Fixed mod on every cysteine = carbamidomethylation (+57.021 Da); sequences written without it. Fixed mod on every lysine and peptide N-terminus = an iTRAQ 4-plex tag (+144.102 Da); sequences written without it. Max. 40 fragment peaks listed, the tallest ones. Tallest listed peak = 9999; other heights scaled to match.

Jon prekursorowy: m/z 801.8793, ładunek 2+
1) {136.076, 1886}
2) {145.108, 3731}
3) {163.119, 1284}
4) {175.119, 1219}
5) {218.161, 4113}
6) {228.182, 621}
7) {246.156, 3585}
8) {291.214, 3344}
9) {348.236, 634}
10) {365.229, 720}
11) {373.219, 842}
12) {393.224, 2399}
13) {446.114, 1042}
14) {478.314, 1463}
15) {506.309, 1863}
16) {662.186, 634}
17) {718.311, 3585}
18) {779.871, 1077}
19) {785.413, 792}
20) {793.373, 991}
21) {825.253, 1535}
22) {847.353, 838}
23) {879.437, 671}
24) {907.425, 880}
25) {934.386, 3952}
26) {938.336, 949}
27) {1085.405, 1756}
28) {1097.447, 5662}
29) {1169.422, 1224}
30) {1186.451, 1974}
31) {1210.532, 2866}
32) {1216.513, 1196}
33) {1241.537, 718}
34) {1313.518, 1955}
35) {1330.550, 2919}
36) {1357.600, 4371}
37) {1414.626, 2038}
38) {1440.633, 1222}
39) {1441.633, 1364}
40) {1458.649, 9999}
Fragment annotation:
136.076 imm Y
145.108 whole tag
218.161 a1
246.156 b1
291.214 y1
365.229 a2
393.224 b2
478.314 a3
506.309 b3
847.353 y5
879.437 a6
907.425 b6
934.386 y6
1097.447 y7
1210.532 y8
1357.600 y9
Suggested sequence: TFLYSEMCNK and a sodium ion in place of a proton (+21.982 Da), position not fixed by the fragments
Match confidence: strong, 90%
Alternative assignments: none in contention
Organism: Mus musculus | Precursor neutral mass: 1601.744 Da

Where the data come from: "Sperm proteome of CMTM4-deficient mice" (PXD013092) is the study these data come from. Sample: Mus musculus. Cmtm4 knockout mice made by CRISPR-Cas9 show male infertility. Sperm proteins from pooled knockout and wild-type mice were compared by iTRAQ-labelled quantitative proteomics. Sample conditions: material: sperm; itraq mix: Cmtm4 knockout and wild type. Peptides were generated by digestion with trypsin. Spectrometer: Q Exactive.